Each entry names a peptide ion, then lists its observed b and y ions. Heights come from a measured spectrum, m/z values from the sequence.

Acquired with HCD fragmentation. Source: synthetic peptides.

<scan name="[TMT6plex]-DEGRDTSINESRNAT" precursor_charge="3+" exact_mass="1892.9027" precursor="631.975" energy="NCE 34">
<mz>345.197 401.698 474.240 548.279 609.302 673.823 710.842 775.364 791.364</mz>
<intensity>33 67 33 100 67 100 67 100 67</intensity>
<annotation>"b1" "b5^2+" "b2" "y5" "b9^2+" "b10^2+" "y13^2+" "y14^2+" "y7"</annotation>
</scan>

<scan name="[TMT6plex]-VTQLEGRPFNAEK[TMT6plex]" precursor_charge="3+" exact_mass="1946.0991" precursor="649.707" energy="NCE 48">
<mz>329.239 376.276 419.237 430.286 467.763 505.318 507.301 558.345 574.325 576.355 638.846 671.429 686.383 690.398 800.472 809.941 837.467 857.493 934.520 1147.642</mz>
<intensity>100 78 5 52 1 30 4 96 9 26 1 30 4 22 17 2 8 12 19 1</intensity>
<annotation>"b1" "y1" "y5^2+" "b2" "y6^2+" "y2" "b7^2+" "b3" "y8^2+" "y3" "y9^2+" "b4" "b10^2+" "y4" "b5" "y12^2+" "y5" "b6" "y6" "y8"</annotation>
</scan>

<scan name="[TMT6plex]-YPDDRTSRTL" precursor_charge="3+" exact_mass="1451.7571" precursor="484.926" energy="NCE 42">
<mz>132.102 233.150 289.169 367.219 389.251 393.234 424.733 438.724 476.283 482.246 490.286 530.773 532.764 577.330 605.313 720.340</mz>
<intensity>11 9 1 37 4 100 80 6 22 1 5 9 4 35 90 12</intensity>
<annotation>"y1" "y2" "y5^2+" "y6^2+" "y3" "b1" "y7^2+" "b5^2+" "y4" "y8^2+" "b2" "y9^2+" "b7^2+" "y5" "b3" "b4"</annotation>
</scan>

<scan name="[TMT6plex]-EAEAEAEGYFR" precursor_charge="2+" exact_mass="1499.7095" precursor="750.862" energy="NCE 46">
<mz>175.119 322.187 359.213 430.250 485.251 542.272 559.292 630.330 671.315 759.372 830.409 871.394 942.432 959.452 1016.473 1071.474 1142.511</mz>
<intensity>98 16 85 44 6 46 100 70 5 87 29 4 11 13 8 2 6</intensity>
<annotation>"y1" "y2" "b1" "b2" "y3" "y4" "b3" "b4" "y5" "b5" "b6" "y7" "y8" "b7" "b8" "y9" "y10"</annotation>
</scan>

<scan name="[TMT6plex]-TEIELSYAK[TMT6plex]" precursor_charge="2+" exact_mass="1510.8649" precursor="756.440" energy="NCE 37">
<mz>331.218 376.276 447.313 460.260 573.345 610.376 697.408 702.387 810.492 815.471 902.503 939.535 1052.619 1065.567 1136.604 1181.661</mz>
<intensity>33 59 47 100 42 34 55 99 38 45 40 31 17 11 14 12</intensity>
<annotation>"b1" "y1" "y2" "b2" "b3" "y3" "y4" "b4" "y5" "b5" "b6" "y6" "y7" "b7" "b8" "y8"</annotation>
</scan>

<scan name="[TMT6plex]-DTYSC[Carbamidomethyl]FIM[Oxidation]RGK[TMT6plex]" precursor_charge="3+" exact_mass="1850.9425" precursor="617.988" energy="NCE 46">
<mz>295.203 345.197 376.276 425.263 433.297 446.245 589.398 609.308 696.340 856.371 1003.439 1116.523</mz>
<intensity>19 91 35 1 100 88 5 80 82 84 40 11</intensity>
<annotation>"y3^2+" "b1" "y1" "y5^2+" "y2" "b2" "y3" "b3" "b4" "b5" "b6" "b7"</annotation>
</scan>

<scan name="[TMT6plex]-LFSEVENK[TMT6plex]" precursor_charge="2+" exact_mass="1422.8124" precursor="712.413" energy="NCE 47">
<mz>343.254 376.276 490.323 577.355 619.361 706.397 718.430 805.466 847.472 934.504 1081.573</mz>
<intensity>100 27 56 25 11 37 7 7 2 6 2</intensity>
<annotation>"b1" "y1" "b2" "b3" "y3" "b4" "y4" "b5" "y5" "y6" "y7"</annotation>
</scan>

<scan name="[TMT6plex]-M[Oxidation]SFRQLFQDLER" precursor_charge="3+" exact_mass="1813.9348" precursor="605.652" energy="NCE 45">
<mz>175.119 304.162 377.206 384.207 417.246 448.237 464.238 504.779 532.273 578.313 602.825 611.306 660.331 676.359 699.856 719.875 767.407 807.400 920.484 1048.542</mz>
<intensity>100 9 4 2 68 2 5 2 11 1 2 2 17 18 1 9 1 32 18 13</intensity>
<annotation>"y1" "y2" "b1" "b4^2+" "y3" "b5^2+" "b2" "b6^2+" "y4" "b7^2+" "y9^2+" "b3" "y5" "y10^2+" "b9^2+" "y11^2+" "b4" "y6" "y7" "y8"</annotation>
</scan>

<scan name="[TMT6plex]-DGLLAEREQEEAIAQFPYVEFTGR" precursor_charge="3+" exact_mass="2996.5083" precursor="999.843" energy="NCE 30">
<mz>175.119 232.140 345.197 480.257 484.745 492.787 515.303 557.309 609.299 621.338 628.387 685.859 750.381 785.899 828.466 842.441 877.960 941.989 968.484 1015.523 1085.532 1115.552 1195.115 1242.114 1243.611 1314.648 1327.167 1412.206 1427.732 1498.769 1499.754</mz>
<intensity>22 4 100 11 7 3 4 4 4 5 4 13 17 20 13 27 21 42 47 28 10 14 4 5 6 13 60 4 5 6 5</intensity>
<annotation>"y1" "y2" "b1" "y4" "y8^2+" "b7^2+" "b3" "b8^2+" "y5" "b9^2+" "b4" "b10^2+" "b11^2+" "b12^2+" "b6" "b13^2+" "b14^2+" "b15^2+" "y8" "b16^2+" "y18^2+" "y9" "b19^2+" "y21^2+" "y10" "y11" "y23^2+" "b23^2+" "y12" "y13" "b11"</annotation>
</scan>

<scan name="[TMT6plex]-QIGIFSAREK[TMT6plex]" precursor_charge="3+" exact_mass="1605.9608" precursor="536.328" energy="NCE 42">
<mz>120.081 358.229 366.732 376.276 410.248 471.313 483.782 505.318 528.334 540.324 551.832 568.835 616.353 625.377 641.418 732.457 788.487 819.489 875.519 946.556 966.557 1079.641 1136.662 1249.747</mz>
<intensity>83 88 9 53 4 26 4 44 100 2 9 18 3 34 60 2 13 5 6 3 10 2 8 5</intensity>
<annotation>"immonium F" "b1" "y4^2+" "y1" "y5^2+" "b2" "y6^2+" "y2" "b3" "y7^2+" "b8^2+" "y8^2+" "b9^2+" "y9^2+" "b4" "y4" "b5" "y5" "b6" "b7" "y6" "y7" "y8" "y9"</annotation>
</scan>